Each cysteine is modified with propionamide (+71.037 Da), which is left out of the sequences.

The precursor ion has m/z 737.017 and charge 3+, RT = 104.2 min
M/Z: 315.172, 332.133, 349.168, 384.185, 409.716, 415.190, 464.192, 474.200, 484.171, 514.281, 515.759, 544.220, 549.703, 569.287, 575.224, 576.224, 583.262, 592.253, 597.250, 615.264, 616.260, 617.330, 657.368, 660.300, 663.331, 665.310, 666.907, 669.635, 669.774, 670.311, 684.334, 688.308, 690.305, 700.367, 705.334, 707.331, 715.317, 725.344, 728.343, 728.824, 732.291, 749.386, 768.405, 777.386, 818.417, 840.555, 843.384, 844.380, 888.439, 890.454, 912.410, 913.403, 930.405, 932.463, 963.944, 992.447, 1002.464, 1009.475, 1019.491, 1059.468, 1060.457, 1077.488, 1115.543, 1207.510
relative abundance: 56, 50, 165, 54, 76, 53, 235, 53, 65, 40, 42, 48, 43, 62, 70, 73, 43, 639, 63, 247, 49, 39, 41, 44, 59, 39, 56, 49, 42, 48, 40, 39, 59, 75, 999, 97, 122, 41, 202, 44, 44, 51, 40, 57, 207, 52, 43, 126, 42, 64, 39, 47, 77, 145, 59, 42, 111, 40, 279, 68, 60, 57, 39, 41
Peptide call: ADAEDLLDSFLSNILQDCR
ID confidence: very high
PTMs: only the fixed ones | Calculated mass: 2208.0369 Da | Bond coverage: 12 of 18 | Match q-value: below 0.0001 | Protein: MMS19 nucleotide excision repair protein homolog (MMS19, Q96T76) | Location: 339-357 | Taxon: Homo sapiens
Fragment matches: y2-NH3+ 332.133, y2+ 349.168, y6++ 409.716, y3+ 464.192, b5-H2O+ 484.171, y4-NH3+ 575.224, y4+ 592.253, b6-H2O+ 597.250, b6+ 615.264, y5-NH3+ 688.308, y5+ 705.334, b7+ 728.343, y6+ 818.417, b8+ 843.384, b9-H2O+ 912.410, b9+ 930.405, y7+ 932.463, y8-NH3+ 1002.464, y8+ 1019.491, b10-H2O+ 1059.468, b10+ 1077.488, y9-NH3+ 1115.543

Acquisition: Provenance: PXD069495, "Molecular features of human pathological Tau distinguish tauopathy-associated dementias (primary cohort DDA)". Sample species: Homo sapiens. Proteins were subjected to digestion with trypsin. The experiment used timsTOF Pro as its mass spectrometer.